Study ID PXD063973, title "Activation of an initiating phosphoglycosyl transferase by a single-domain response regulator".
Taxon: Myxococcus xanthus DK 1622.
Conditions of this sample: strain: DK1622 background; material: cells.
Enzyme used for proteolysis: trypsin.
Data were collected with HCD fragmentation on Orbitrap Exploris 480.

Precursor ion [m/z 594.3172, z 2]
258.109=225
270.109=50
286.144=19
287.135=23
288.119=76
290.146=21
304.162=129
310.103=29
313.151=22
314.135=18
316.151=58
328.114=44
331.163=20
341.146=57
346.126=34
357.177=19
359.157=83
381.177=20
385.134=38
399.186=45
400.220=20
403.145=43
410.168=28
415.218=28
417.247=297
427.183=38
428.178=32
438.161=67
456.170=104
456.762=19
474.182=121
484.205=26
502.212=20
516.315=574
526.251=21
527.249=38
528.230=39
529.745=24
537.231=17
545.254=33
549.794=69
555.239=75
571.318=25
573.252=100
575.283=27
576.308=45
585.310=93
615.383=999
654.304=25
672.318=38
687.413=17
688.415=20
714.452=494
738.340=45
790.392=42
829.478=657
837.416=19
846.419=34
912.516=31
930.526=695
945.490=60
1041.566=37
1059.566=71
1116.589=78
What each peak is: 304.162 -> y2+ +ER; 417.247 -> y3+ +L; 516.315 -> y4+ +V; 615.383 -> y5+ +V; 714.452 -> y6+ +V; 829.478 -> y7+ +D; 930.526 -> y8+ +T; 1059.566 -> y9+ +E; 1116.589 -> y10+ +G; 258.109 -> b3+ +AGE; 359.157 -> b4+ +T; 474.182 -> b5+ +D; 573.252 -> b6+ +V; 672.318 -> b7+ +V; 287.135 -> y2-NH3+; 400.220 -> y3-NH3+; 912.516 -> y8-H2O+; 456.762 -> y8-H2O++; 1041.566 -> y9-H2O+; 549.794 -> y10-H2O++; 341.146 -> b4-H2O+; 456.170 -> b5-H2O+; 555.239 -> b6-H2O+; 654.304 -> b7-H2O+; 331.163 -> a4+; 545.254 -> a6+; 585.310 -> precursor-H2O++; 270.109 -> int GET-H2O; 288.119 -> int GET; 316.151 -> int TDV; 328.114 -> int ETD-H2O; 346.126 -> int ETD; 403.145 -> int GETD; 415.218 -> int TDVV
Matches:
  AGETDVVVLER: 0.99
Molecular formula: C50H86N14O19
Calculated monoisotopic mass: 1186.6194 Da
Cleavages seen: 9 of 10
From protein: Sarcosine oxidase, beta subunit family protein (MXAN_3963, Q1D5D0)
Organism: Myxococcus xanthus
Measured neutral mass: 1186.620 Da
Stretches of unproven order: E10-R11